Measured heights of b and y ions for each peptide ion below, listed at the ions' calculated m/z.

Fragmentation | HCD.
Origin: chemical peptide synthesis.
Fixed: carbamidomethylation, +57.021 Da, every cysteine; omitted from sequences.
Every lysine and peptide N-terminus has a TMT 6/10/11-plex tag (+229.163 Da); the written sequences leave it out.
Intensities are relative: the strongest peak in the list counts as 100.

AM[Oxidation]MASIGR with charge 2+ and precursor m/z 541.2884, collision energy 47
175.119;100 (y1)
232.140;21 (y2)
301.207;39 (b1)
345.224;15 (y3)
432.257;14 (y4)
448.243;16 (b2)
503.294;28 (y5)
579.283;9 (b3)
634.334;25 (y6)
650.320;6 (b4)
737.352;3 (b5)

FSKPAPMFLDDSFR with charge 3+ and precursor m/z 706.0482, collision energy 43
175.119;62 (y1)
322.187;10 (y2)
377.239;30 (b1)
409.219;100 (y3)
411.268;43 (b3(2+))
459.794;7 (b4(2+))
464.271;18 (b2)
495.313;48 (b5(2+))
524.246;48 (y4)
543.839;5 (b6(2+))
609.359;23 (b7(2+))
639.273;6 (y5)
682.894;8 (b8(2+))
739.436;1 (b9(2+))
752.357;5 (y6)
796.949;3 (b10(2+))
821.529;4 (b3)
854.463;3 (b11(2+))
870.453;2 (y13(2+))
899.426;8 (y7)
918.581;1 (b4)
989.618;3 (b5)
1030.466;4 (y8)
1127.519;13 (y9)
1198.556;3 (y10)
1217.712;1 (b7)
1295.609;18 (y11)

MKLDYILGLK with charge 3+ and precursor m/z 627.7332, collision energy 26
359.738;2 (b2(2+))
376.276;10 (y1)
416.280;4 (b3(2+))
473.793;100 (b4(2+))
489.360;6 (y2)
546.381;36 (y3)
555.325;17 (b5(2+))
611.867;52 (b6(2+))
659.465;25 (y4)
668.409;56 (b7(2+))
696.920;14 (b8(2+))
753.462;10 (b9(2+))
760.994;2 (y9(2+))
772.549;4 (y5)
935.613;35 (y6)
1050.640;1 (y7)

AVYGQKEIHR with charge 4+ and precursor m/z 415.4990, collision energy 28
175.119;36 (y1)
301.207;31 (b1)
312.178;18 (y2)
366.219;3 (y7(3+))
400.276;100 (b2)
425.262;16 (y3)
456.285;43 (y5(2+))
520.314;16 (y6(2+))
548.825;62 (y7(2+))
553.342;15 (b6(2+))
554.305;22 (y4)
563.339;23 (b3)
617.863;14 (b7(2+))
620.361;19 (b4)
630.357;10 (y8(2+))

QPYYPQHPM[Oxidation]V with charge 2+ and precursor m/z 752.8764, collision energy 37
265.122;28 (y2)
358.229;98 (b1)
362.174;92 (y3)
455.282;5 (b2)
499.233;8 (y4)
572.293;13 (b7(2+))
618.345;42 (b3)
620.819;3 (b8(2+))
724.345;9 (y6)
781.408;100 (b4)
878.461;5 (b5)
887.408;3 (y7)
1006.520;59 (b6)
1143.578;15 (b7)
1147.524;4 (y9)

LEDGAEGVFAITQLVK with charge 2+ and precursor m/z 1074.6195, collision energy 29
343.254;24 (b1)
376.276;72 (y1)
472.297;24 (b2)
475.344;29 (y2)
587.324;100 (b3)
588.428;18 (y3)
644.345;8 (b4)
715.382;22 (b5)
716.487;15 (y4)
817.534;38 (y5)
844.425;39 (b6)
901.446;19 (b7)
930.619;19 (y6)
1000.515;44 (b8)
1147.583;24 (b9)
1148.724;36 (y8)
1218.620;32 (b10)
1247.792;6 (y9)
1304.814;33 (y10)
1331.704;33 (b11)
1432.752;8 (b12)
1433.857;15 (y11)
1504.894;3 (y12)
1561.915;71 (y13)
1673.895;19 (b14)
1676.942;12 (y14)
1772.963;25 (b15)
1805.985;11 (y15)

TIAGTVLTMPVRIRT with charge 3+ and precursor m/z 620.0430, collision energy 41
120.066;2 (y1)
276.167;3 (y2)
331.218;20 (b1)
371.240;8 (y6(2+))
389.251;5 (y3)
436.760;10 (y7(2+))
444.302;24 (b2)
487.284;2 (y8(2+))
515.339;23 (b3)
543.826;4 (y9(2+))
572.361;41 (b4)
593.360;5 (y10(2+))
672.395;11 (y12(2+))
673.408;100 (b5)
707.914;6 (y13(2+))
735.439;5 (b12(2+))
741.473;11 (y6)
764.456;14 (y14(2+))
772.477;61 (b6)
791.981;4 (b13(2+))
872.513;9 (y7)
885.561;17 (b7)
973.561;7 (y8)
986.608;6 (b8)
1086.645;3 (y9)

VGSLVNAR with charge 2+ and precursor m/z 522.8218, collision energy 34
175.119;91 (y1)
246.156;32 (y2)
329.239;44 (b1)
360.199;5 (y3)
386.260;10 (b2)
459.267;11 (y4)
473.292;29 (b3)
572.352;6 (y5)
586.376;96 (b4)
659.383;16 (y6)
685.445;82 (b5)
716.405;100 (y7)
799.488;68 (b6)
870.525;37 (b7)

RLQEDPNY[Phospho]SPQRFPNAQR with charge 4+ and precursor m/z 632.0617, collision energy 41
175.119;22 (y1)
193.639;6 (b1(2+))
250.181;2 (b2(2+))
293.159;2 (y5(2+))
303.178;2 (y2)
314.211;3 (b3(2+))
374.215;3 (y3)
378.732;9 (b4(2+))
386.271;2 (b1)
436.245;100 (b5(2+))
444.744;3 (y7(2+))
484.772;4 (b6(2+))
488.258;3 (y4)
499.355;6 (b2)
541.793;22 (b7(2+))
552.254;2 (y13(3+))
557.299;11 (y9(2+))
585.310;22 (y5)
598.623;3 (b12(3+))
600.815;8 (y10(2+))
627.414;1 (b3)
663.308;6 (b8(2+))
706.824;3 (b9(2+))
718.011;1 (b15(3+))
722.330;3 (y11(2+))
732.379;11 (y6)
756.457;2 (b4)
784.376;1 (b17(3+))
819.380;7 (b11(2+))
827.878;18 (y13(2+))
871.484;12 (b5)